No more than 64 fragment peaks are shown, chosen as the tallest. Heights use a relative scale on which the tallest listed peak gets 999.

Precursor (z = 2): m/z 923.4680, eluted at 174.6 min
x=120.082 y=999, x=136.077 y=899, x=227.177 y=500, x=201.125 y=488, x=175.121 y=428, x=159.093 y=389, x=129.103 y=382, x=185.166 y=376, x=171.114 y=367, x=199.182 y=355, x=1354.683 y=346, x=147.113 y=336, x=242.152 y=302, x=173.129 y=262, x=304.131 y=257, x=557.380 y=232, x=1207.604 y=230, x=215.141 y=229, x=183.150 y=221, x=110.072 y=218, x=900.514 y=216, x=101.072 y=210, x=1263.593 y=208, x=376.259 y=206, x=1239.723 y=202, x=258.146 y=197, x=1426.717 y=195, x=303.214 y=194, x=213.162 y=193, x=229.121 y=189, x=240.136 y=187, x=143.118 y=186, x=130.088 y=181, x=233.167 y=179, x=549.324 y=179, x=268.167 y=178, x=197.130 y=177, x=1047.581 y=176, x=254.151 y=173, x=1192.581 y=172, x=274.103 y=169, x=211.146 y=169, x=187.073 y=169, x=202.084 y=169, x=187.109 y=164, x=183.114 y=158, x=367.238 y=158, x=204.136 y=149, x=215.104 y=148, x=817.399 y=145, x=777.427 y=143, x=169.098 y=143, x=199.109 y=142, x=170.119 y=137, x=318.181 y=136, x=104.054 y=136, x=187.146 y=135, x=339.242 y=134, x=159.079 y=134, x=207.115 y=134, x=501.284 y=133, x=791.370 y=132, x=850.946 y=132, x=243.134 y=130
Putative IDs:
* VASYAFC[Carbamidomethyl]FDIDGVILR (secure, 99%)
Modified residues: carbamidomethylation on C7 | Molecular formula: C85H128N20O24S | Monoisotopic mass: 1844.9131 Da | Bonds covered: 8 of 15 | Source protein: Phosphatidyl synthase (SRG1, A0A1D8PNE5) | Location: 108-123 | Order not fixed by the main ion series: V1-A2, Y4-A5, D9-D11, G12-L15
Peak assignments: 120.08 (imm(F)), 136.08 (imm(Y)), 143.12 (a2), 171.11 (b2), 175.12 (y1), 240.14 (b3-H2O), 258.15 (b3), 557.38 (y5), 900.51 (y8), 1047.58 (y9), 1207.60 (y10), 1354.68 (y11)

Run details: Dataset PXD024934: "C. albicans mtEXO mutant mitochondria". organism=Candida albicans. Digestion protease: trypsin. Fragment spectra were generated by HCD and measured on LTQ Orbitrap Elite.